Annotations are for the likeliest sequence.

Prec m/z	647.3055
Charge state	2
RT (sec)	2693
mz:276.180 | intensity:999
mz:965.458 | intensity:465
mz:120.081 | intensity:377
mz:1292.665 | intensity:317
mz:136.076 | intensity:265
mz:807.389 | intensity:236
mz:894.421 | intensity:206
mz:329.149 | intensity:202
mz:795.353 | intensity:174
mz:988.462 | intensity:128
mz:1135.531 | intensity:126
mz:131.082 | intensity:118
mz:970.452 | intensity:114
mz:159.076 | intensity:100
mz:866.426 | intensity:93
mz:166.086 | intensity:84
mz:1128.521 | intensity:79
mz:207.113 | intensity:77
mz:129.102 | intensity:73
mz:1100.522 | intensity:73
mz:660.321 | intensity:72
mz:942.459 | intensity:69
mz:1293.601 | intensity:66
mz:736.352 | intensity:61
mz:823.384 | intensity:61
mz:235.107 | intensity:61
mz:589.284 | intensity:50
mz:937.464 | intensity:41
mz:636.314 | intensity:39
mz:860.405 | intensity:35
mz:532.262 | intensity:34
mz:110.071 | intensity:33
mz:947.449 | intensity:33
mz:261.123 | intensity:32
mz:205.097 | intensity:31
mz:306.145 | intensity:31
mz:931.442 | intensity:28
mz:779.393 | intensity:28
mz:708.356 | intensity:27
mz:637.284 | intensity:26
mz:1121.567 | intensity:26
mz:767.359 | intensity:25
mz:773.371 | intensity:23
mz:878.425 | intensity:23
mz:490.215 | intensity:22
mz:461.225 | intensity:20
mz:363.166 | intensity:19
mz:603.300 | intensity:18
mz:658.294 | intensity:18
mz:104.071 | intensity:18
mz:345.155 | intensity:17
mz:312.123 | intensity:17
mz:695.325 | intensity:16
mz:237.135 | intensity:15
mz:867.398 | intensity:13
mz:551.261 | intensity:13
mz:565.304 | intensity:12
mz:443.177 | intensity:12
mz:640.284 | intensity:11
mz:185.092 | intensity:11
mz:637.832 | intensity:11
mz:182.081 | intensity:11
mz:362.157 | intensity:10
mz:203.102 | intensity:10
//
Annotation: b10 (965.458) | Imm-F (120.081) | Imm-Y (136.076) | b9 (894.421) | y2 (329.149) | b8 (795.353) | y9 (988.462) | y10 (1135.531) | a2 (131.082) | y9-18 (970.452) | b2 (159.076) | a9 (866.426) | y1 (166.086) | b11 (1128.521) | int AY-28 (207.113) | a11 (1100.522) | parent (1293.601) | int AY (235.107) | a10 (937.464) | y5 (636.314) | y7 (860.405) | Imm-H (110.071) | b10-18 (947.449) | int FG (205.097) | b3 (306.145) | y8 (931.442) | a8 (767.359) | y6 (773.371) | int SHHV (461.225) | b4 (363.166) | b7 (658.294) | b4-18 (345.155) | int HV (237.135) | b7-18 (640.284) | int SHH (362.157)
Top candidate: SAFGASHHVAYF
Probability correct: 0.99
PTMs: none
Formula: C61H80N16O16
Monoisotopic mass: 1292.5938 Da
Intensity explained: 58%
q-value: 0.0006
Protein: Ras-related protein R-Ras (RRAS, P10301)
Location: 158-169
Species: Homo sapiens

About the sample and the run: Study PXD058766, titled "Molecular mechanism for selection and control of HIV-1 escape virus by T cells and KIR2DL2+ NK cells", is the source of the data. The study's record names Homo sapiens and Human immunodeficiency virus 1. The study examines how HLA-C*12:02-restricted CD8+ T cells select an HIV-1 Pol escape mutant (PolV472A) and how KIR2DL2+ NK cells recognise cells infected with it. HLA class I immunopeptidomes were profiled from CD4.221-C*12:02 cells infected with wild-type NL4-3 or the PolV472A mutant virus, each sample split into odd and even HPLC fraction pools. These peptides were analyzed without prior protease digestion. Source instrument: Q Exactive HF.